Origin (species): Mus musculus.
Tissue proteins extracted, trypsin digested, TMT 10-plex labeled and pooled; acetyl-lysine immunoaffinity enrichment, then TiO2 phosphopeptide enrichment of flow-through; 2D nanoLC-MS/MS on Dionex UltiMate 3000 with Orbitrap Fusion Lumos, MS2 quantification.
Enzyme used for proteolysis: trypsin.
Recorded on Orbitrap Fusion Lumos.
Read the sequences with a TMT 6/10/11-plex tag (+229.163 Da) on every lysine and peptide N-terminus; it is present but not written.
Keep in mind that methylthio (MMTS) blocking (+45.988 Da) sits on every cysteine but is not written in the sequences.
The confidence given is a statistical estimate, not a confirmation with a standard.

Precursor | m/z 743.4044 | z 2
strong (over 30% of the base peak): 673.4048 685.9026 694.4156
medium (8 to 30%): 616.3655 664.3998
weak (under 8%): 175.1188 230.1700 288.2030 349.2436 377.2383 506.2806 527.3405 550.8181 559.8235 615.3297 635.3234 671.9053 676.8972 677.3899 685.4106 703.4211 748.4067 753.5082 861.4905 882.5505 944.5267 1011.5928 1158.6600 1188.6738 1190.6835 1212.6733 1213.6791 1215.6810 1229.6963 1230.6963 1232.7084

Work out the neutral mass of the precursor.
1484.794 Da, found by subtracting 1.00728 from the m/z and multiplying the difference by 2.

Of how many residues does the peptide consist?
A total of 9 residues.

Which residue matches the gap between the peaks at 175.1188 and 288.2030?
They sit 113.0842 apart, and that matches leucine or isoleucine (L/I) (residue mass 113.0841).

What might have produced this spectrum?
FEEILT[Phospho]RLR
Estimated confidence: 99%

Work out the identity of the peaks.
175.1188 y(1); 288.2030 y(2); 377.2383 b(1); 506.2806 b(2); 635.3234 b(3); 748.4067 b(4); 861.4905 b(5); 527.3405 y(4)-H3PO4; 753.5082 y(6)-H3PO4; 882.5505 y(7)-H3PO4; 1011.5928 y(8)-H3PO4; 944.5267 b(6)-H3PO4; 550.8181 b(7)-H3PO4(2+); 349.2436 a(1); 694.4156 precursor-H3PO4(2+); 230.1700 intact tag

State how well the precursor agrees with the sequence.
The m/z should be 743.4050 in theory, so the error is -0.9 ppm.

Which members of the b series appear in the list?
b1, b2, b3, b4 and b5.